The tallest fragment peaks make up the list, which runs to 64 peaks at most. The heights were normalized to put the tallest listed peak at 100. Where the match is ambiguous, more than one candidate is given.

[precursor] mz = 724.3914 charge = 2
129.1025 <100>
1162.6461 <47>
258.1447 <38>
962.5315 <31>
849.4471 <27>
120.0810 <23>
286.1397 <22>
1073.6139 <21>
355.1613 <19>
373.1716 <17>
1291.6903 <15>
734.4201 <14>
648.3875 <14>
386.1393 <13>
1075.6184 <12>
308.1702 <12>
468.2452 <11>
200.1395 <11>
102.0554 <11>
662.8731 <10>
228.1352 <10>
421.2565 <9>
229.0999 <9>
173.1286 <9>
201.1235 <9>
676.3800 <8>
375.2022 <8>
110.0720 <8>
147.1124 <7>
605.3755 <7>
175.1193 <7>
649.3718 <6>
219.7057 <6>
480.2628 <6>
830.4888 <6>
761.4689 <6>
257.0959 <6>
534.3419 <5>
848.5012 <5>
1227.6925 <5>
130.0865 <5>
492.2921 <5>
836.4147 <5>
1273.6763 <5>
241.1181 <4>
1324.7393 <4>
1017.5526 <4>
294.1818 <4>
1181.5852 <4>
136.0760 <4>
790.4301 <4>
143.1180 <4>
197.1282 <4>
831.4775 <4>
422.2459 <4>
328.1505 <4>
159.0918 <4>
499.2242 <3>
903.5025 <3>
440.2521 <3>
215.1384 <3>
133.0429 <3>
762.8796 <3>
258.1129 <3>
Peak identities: y1 +R = 175.1193 | y3 +FV = 421.2565 | y4 +A = 492.2921 | y5 +L = 605.3755 | y6 +E = 734.4201 | y7 +D = 849.4471 | y8 +L = 962.5315 | y9 +L = 1075.6184 | y10 +S = 1162.6461 | y11 +E = 1291.6903 | b2 +[+57.0215]-VE = 286.1397 | b3 +S = 373.1716 | b11 = 1273.6763 | b3-H2O = 355.1613 | b4-H2O = 468.2452 | a1 = 129.1025 | a2 = 258.1447 | int. SL-CO = 173.1286 | int. SL = 201.1235 | Imm-E = 102.0554 | Imm-F = 120.0810
Possible identities:
#1 [+57.0215]-VESLLDELAFVR (80%)

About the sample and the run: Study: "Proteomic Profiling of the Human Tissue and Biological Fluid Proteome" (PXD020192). Taxon: Homo sapiens. Experimental condition: material: medulla oblongata; clinical group: normal. Digestion enzyme: trypsin. Acquisition details: instrument Q Exactive HF, fragmentation HCD.